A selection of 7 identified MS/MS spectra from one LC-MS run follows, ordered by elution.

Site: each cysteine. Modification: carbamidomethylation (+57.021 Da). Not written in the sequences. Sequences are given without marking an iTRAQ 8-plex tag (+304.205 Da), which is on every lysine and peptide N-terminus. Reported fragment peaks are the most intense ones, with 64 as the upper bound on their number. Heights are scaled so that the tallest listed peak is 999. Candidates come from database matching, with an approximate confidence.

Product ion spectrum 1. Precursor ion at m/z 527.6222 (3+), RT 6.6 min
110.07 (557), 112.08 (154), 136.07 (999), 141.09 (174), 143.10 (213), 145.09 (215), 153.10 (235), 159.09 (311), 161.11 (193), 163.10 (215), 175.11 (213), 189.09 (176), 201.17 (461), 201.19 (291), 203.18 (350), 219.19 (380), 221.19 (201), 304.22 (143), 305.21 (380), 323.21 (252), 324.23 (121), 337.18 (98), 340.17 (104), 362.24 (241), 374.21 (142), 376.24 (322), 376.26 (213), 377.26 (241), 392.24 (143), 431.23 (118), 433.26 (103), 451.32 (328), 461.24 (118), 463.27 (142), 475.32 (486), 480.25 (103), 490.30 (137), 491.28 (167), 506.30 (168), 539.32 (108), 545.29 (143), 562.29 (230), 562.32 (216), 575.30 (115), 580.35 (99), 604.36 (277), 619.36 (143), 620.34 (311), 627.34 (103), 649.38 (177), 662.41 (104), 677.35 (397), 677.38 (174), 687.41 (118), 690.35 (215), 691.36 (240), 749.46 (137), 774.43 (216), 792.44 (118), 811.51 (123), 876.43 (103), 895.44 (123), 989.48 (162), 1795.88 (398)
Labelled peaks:
374.21 → y3
461.24 → y4
562.29 → y5
690.35 → y6
475.32 → b2
604.36 → b3
792.44 → b5
480.25 → y9-H2O(2+)
687.41 → b4-H2O
774.43 → b5-H2O
Call: AVETSVQTSQAR - 0.90

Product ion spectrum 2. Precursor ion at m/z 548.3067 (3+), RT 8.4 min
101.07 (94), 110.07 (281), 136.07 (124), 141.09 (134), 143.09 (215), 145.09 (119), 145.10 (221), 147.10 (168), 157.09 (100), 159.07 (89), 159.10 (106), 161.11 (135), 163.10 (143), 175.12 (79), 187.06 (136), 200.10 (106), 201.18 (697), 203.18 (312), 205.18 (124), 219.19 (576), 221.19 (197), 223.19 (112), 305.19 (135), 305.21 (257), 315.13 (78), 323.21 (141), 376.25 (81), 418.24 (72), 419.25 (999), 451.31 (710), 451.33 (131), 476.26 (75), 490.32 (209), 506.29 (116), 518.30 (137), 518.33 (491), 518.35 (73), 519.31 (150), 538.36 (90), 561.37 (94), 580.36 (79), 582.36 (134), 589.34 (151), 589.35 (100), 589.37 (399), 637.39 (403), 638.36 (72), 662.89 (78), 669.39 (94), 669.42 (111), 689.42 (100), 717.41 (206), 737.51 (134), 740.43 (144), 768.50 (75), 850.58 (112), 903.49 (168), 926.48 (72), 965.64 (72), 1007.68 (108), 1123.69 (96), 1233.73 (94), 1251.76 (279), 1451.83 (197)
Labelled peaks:
451.31 → y1
582.36 → y2
669.39 → y3
740.43 → y4
926.48 → y6
419.25 → b1
518.33 → b2
589.37 → b3
717.41 → b4
903.49 → b6
490.32 → a2
561.37 → a3
Call: NVAQADASMK - 0.99

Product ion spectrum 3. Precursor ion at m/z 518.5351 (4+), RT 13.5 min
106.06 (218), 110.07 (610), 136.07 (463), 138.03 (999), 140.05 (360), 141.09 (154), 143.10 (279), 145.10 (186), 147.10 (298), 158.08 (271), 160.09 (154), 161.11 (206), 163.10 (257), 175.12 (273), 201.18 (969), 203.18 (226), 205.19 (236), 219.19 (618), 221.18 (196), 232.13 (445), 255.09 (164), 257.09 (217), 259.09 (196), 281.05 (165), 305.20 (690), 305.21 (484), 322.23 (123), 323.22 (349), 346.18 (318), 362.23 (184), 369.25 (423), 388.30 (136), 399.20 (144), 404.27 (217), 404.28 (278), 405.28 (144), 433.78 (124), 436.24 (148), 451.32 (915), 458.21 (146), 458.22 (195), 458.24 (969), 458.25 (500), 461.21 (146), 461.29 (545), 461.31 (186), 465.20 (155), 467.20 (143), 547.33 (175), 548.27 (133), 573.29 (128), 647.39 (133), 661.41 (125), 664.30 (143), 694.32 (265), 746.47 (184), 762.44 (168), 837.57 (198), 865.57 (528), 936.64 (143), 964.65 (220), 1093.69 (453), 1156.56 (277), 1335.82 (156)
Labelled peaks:
175.12 → y1
458.24 → y4
865.57 → b2
964.65 → b3
1093.69 → b4
1335.82 → b6
837.57 → a2
936.64 → a3
Call: KQVEIEYDPEGR - 0.98

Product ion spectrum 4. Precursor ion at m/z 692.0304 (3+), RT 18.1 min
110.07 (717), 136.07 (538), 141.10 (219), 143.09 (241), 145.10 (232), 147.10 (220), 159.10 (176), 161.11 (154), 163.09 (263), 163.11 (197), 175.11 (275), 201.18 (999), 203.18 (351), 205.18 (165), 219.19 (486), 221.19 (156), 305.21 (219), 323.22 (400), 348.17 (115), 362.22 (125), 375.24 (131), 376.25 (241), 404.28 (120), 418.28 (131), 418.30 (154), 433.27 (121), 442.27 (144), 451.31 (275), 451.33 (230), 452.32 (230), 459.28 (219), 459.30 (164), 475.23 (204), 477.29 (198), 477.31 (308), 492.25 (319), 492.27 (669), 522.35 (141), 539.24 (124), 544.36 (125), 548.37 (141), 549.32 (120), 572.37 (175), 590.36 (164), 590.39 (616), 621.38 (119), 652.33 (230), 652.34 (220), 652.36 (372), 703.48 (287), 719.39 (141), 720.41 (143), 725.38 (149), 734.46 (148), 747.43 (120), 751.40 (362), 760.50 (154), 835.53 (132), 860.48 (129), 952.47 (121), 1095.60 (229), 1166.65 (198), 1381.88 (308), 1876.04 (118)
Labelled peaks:
175.11 → y1
492.25 → y4
376.25 → b1
477.29 → b2
475.23 → y4-NH3
459.28 → b2-H2O
305.21 → tag ion
Call: ATLIGSSTSSCNVPGYR - 0.90

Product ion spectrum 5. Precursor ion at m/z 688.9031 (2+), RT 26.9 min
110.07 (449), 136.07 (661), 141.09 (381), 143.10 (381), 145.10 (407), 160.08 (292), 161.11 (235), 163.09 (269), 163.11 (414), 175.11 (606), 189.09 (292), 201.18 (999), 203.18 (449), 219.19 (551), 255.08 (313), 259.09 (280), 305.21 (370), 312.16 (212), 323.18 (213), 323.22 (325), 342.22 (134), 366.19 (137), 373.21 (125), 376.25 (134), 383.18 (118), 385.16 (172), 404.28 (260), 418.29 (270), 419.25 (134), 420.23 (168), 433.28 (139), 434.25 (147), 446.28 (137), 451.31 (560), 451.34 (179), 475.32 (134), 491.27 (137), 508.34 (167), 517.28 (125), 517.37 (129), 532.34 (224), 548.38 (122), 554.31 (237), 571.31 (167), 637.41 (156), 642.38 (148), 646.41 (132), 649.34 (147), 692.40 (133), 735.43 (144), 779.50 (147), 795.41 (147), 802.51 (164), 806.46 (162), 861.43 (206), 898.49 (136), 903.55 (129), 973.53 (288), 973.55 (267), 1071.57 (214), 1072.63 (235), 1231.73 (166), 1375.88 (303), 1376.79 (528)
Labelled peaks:
175.11 → y1
571.31 → y5
973.53 → y9
404.28 → b1
517.37 → b2
735.43 → b4
806.46 → b5
903.55 → b6
305.21 → tag ion
Call: VLSMAPGLER - 0.90

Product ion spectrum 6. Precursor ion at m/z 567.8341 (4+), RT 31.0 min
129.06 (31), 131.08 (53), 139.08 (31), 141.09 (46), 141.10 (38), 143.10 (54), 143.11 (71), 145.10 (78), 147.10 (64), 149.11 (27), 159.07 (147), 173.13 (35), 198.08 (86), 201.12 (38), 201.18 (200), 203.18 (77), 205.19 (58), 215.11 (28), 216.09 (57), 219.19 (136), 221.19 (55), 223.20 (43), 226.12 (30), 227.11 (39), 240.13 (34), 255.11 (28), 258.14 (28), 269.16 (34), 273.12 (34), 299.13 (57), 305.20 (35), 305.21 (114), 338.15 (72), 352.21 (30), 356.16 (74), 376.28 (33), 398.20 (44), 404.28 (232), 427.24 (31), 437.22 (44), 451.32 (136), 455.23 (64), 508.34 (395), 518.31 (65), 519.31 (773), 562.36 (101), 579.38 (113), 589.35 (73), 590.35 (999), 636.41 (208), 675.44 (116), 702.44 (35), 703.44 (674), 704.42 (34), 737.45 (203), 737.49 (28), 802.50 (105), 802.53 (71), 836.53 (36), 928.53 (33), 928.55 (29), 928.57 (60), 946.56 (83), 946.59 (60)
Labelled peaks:
451.32 → y1
508.34 → y2
579.38 → y3
636.41 → y4
737.45 → y5
836.53 → y6
404.28 → b1
519.31 → b2
590.35 → b3
703.44 → b4
802.50 → b5
946.56 → b7
928.55 → b7-H2O
376.28 → a1
562.36 → a3
675.44 → a4
Call: VDALVSGIGTGGTVTGAGK - 0.99

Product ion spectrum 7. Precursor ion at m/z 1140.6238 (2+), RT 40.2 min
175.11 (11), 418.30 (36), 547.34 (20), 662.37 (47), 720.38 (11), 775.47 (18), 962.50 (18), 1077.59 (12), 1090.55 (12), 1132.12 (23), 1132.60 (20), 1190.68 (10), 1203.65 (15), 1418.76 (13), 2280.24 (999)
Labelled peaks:
720.38 → y6
962.50 → y8
1090.55 → y9
1203.65 → y10
418.30 → b1
547.34 → b2
662.37 → b3
775.47 → b4
1077.59 → b7
1190.68 → b8
Call: IEDLSSQLQNQAAQQFR - 0.90

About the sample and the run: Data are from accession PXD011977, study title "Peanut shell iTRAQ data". The analysed material came from Arachis hypogaea. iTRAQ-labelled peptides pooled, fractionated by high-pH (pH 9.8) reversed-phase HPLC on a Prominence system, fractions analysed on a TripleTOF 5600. The sample: run type: fraction series; material: shell; extract: high-pH reversed-phase peptide fraction; itraq channels: mixed treatment conditions. The protease here was trypsin. Recorded on TripleTOF 5600.